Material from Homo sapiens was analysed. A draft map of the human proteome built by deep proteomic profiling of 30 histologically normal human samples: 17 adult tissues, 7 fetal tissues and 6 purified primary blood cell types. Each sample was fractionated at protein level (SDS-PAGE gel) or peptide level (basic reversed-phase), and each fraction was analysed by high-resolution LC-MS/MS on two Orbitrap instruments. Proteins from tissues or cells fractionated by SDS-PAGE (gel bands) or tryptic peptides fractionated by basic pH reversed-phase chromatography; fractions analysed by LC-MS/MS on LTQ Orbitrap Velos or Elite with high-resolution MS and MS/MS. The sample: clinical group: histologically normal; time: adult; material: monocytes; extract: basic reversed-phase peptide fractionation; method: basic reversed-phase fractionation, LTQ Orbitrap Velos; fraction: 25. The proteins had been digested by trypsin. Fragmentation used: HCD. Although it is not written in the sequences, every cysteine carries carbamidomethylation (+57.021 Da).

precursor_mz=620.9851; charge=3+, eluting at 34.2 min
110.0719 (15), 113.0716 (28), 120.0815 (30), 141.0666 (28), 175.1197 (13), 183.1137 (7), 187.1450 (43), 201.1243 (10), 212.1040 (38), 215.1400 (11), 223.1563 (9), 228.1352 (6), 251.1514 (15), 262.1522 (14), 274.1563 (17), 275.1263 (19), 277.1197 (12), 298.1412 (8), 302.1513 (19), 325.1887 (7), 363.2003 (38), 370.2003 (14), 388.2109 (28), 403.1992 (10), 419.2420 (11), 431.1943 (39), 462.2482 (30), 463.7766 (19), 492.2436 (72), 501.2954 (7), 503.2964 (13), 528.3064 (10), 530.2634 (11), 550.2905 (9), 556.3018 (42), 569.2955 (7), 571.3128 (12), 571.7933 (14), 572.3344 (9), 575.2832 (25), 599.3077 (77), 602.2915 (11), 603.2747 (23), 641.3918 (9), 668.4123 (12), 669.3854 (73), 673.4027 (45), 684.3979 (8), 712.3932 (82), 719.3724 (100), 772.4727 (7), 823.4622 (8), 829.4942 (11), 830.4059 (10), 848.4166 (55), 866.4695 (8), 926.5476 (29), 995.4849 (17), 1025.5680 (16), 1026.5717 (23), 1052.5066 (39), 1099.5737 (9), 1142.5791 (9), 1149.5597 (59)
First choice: [Carbamyl]-PAIHHIPGFEVQETSR [secure, 99%]
PTMs: carbamylation on the N-terminus; Molecular formula: C82H125N25O25; Precursor mass error: +3.0 ppm; Share of listed intensity explained: 68%; Protein's organism: Homo sapiens; Precursor neutral mass: 1859.933 Da; Order not shown by the fragments: V11-Q12
Peak assignments:
| m/z | ion |
|---|---|
| 110.07 | immonium H |
| 113.07 | a1 |
| 120.08 | immonium F |
| 141.07 | b1 |
| 175.12 | y1 |
| 212.10 | b2 |
| 223.16 | internal IH-CO |
| 228.14 | internal VQ |
| 251.15 | internal IH |
| 262.15 | y2 |
| 275.13 | internal HH |
| 277.12 | internal FE |
| 302.15 | internal PGF |
| 325.19 | b3 |
| 363.20 | y3 |
| 388.21 | internal IHH |
| 431.19 | internal PGFE |
| 462.25 | b4 |
| 492.24 | y4 |
| 501.30 | internal IHHI |
| 530.26 | internal PGFEV |
| 571.31 | a5 |
| 571.79 | b10++ |
| 575.28 | y10++ |
| 599.31 | b5 |
| 602.29 | y5-H2O |
| 603.27 | y5-NH3 |
| 684.40 | a6 |
| 712.39 | b6 |
| 719.37 | y6 |
| 830.41 | y7-H2O |
| 848.42 | y7 |
| 866.47 | b8 |
| 995.48 | y8 |
| 1052.51 | y9 |
| 1142.58 | b10 |
| 1149.56 | y10 |